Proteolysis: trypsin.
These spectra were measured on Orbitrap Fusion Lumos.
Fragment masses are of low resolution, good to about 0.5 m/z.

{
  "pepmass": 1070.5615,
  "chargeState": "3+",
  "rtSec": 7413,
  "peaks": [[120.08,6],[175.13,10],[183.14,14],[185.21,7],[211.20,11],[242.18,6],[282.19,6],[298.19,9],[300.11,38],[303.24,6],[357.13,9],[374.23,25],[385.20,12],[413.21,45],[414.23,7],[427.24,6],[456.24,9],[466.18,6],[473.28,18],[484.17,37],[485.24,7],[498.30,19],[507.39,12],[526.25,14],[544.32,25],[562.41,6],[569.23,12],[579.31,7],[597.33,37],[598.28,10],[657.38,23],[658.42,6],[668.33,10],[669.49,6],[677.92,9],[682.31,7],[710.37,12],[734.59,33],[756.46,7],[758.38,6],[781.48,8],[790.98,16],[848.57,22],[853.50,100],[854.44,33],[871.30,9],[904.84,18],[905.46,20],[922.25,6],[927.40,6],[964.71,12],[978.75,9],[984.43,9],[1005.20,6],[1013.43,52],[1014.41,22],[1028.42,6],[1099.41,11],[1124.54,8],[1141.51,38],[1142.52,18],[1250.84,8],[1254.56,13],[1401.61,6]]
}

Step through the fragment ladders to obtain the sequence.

The neutral mass is 3208.663 Da for the 3+ precursor at m/z 1070.5615.

With water plus a proton (19.018) as the starting point, the y ladder from the C-terminus reads:
y1 175.13: +156.11 = R
y2 303.24: +128.11 = K/Q
y3 374.23: +70.99 = A
y4 473.28: +99.05 = V
y5 544.32: +71.04 = A
y6 657.38: +113.06 = L/I
y7 756.46: +99.08 = V
y8 853.50: +97.04 = P
y9 1013.43: +159.93 = C(+57.02)
y10 1141.51: +128.08 = K/Q
y11 1254.56: +113.05 = L/I
y12 1401.61: +147.05 = F
From: last y ion; to: whole peptide (MH+); difference: 1808.06 = an unassigned stretch

b ions: N-terminus first, starting mass one proton (1.007):
b2 211.20: +210.19 = perhaps L/I + P (order unknown)
b3 298.19: +86.99 = S
b4 413.21: +115.02 = D
b5 526.25: +113.04 = L/I
b6 597.33: +71.08 = A
b7 710.37: +113.04 = L/I
b8 781.48: +71.11 = A

The complement of y 1401.61 lies 1027.59 from b 781.48: an unassigned stretch

Sequence with mass gaps: {210.19}SDLALA{1027.59}FL(K/Q)C(+57.02)PVLAVA(K/Q)R. Each L may be isoleucine.

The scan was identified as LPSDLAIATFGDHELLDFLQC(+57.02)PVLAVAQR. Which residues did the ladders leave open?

LP accounts for the 210.19 gap (calc. 210.137).
TFGDHELLD accounts for the 1027.59 gap (calc. 1027.461).
The peptide's calculated mass is 3208.659 Da.

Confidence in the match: 99%
Peak assignments:
* 120.08 = F immonium
* 175.13 = y1
* 183.14 = a2
* 211.20 = b2
* 298.19 = b3
* 303.24 = y2
* 357.13 = y3-NH3
* 374.23 = y3
* 385.20 = a4
* 413.21 = b4
* 414.23 = b4 isotope
* 427.24 = y8 2+
* 456.24 = y4-NH3
* 473.28 = y4
* 498.30 = a5
* 507.39 = y9 2+
* 526.25 = b5
* 544.32 = y5
* 579.31 = b6-H2O
* 597.33 = b6
* 598.28 = b6 isotope
* 657.38 = y6
* 658.42 = y6 isotope
* 682.31 = a7
* 710.37 = b7
* 734.59 = b14 2+
* 756.46 = y7
* 781.48 = b8
* 790.98 = b15 2+
* 853.50 = y8
* 854.44 = y8 isotope
* 904.84 = b17 2+
* 978.75 = b18 2+
* 1005.20 = y17 2+
* 1013.43 = y9
* 1014.41 = y9 isotope
* 1099.41 = b20 2+
* 1124.54 = y10-NH3
* 1141.51 = y10
* 1142.52 = y10 isotope
* 1250.84 = y22 2+
* 1254.56 = y11
* 1401.61 = y12